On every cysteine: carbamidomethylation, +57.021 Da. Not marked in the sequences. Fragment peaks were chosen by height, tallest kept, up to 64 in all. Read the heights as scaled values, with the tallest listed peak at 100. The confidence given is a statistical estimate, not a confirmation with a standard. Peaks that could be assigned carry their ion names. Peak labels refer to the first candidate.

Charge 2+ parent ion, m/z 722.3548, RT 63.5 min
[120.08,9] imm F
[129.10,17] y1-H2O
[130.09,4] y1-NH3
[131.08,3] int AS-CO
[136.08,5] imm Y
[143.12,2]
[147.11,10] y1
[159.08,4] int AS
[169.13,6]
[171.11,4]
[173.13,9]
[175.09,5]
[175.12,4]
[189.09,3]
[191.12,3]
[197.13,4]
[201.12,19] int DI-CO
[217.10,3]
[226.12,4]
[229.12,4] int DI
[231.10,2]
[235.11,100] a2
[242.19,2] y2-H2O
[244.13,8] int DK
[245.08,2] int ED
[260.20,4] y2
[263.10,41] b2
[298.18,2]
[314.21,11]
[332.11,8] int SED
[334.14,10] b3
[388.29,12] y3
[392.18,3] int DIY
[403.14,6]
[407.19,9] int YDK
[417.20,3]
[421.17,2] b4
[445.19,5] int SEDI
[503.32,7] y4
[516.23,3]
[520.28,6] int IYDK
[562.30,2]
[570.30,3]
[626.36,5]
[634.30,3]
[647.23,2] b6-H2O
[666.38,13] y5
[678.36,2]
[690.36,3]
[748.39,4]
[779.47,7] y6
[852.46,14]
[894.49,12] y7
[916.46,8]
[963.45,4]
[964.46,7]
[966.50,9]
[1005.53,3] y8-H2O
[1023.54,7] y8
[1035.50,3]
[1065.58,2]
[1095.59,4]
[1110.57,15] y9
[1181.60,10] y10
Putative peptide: DFASEDIYDKIK
Match confidence: 0.99
Other contenders: none close
Mods: none; Theoretical neutral mass: 1442.6929 Da; Mass error: +1.5 ppm; Matched intensity: 71%; From protein: Very-long-chain 3-oxoacyl-CoA reductase (HSD17B12, Q53GQ0); Position in protein: 108-119; Measured neutral mass: 1442.695 Da; Order not fixed by the main ion series: D1-F2

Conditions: Species of origin: Homo sapiens. The sample: clinical group: histologically normal; time: fetal; material: liver; extract: basic reversed-phase peptide fractionation; method: basic reversed-phase fractionation, LTQ Orbitrap Elite; fraction: 19. Ion dissociation was performed by HCD.